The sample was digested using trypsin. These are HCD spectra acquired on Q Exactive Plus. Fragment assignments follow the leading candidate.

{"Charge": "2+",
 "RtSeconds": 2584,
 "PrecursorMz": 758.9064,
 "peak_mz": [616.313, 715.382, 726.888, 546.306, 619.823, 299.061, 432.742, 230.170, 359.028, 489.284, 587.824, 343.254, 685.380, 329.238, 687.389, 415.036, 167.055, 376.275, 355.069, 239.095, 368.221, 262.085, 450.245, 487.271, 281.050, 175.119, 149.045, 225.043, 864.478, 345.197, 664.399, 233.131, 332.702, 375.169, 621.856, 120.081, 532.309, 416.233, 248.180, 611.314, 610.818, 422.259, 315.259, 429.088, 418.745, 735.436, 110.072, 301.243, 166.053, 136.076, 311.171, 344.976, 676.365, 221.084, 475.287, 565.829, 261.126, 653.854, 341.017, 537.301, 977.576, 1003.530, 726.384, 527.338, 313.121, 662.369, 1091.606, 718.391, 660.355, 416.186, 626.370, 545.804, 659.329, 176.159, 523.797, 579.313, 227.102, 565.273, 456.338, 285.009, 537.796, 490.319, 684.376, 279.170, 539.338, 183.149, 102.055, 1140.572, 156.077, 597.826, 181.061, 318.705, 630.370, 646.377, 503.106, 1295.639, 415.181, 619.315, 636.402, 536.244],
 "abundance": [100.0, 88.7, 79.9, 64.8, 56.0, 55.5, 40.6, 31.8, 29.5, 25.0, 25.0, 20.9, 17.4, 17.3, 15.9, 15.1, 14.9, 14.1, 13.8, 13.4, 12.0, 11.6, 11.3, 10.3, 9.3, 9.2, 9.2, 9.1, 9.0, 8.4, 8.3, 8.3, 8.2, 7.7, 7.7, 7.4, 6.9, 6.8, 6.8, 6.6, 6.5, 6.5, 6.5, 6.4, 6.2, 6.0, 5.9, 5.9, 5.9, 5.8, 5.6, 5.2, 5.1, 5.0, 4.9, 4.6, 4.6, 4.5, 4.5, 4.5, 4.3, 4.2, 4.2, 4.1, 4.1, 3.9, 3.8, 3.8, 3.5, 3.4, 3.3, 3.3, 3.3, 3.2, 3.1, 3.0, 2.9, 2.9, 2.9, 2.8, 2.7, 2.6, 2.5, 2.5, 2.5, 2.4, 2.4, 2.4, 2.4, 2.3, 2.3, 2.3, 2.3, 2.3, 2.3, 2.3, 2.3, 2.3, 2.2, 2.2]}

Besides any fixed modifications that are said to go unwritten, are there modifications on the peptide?
Yes, this peptide has a TMT 6/10/11-plex tag on the N-terminus and oxidation on M9.

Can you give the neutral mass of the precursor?
1515.798 Da, found by subtracting 1.00728 from the m/z and multiplying the difference by 2.

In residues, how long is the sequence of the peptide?
It contains 11 residues.

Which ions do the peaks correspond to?
imm. E	102.06
imm. H	110.07
imm. F	120.08
cleaved tag	230.17
y2	279.17
a1	301.24
b1	329.24
b5^2+	368.22
internal-LNM[Oxidation]	375.17
b6^2+	432.74
b7^2+	489.28
b3	527.34
internal-PTHAE	536.24
b8-H2O^2+	537.30
b8-NH3^2+	537.80
b8^2+	546.31
b9-H2O^2+	610.82
b9-NH3^2+	611.31
b9^2+	619.82
a4	636.40
b4	664.40
b10^2+	676.37
b5	735.44
b6	864.48
b8	1091.61

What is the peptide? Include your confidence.
[TMT6plex]-VPTHAELNM[Oxidation]IF
Assignment confidence: confident

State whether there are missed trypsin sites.
No, none.

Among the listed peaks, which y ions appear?
y2.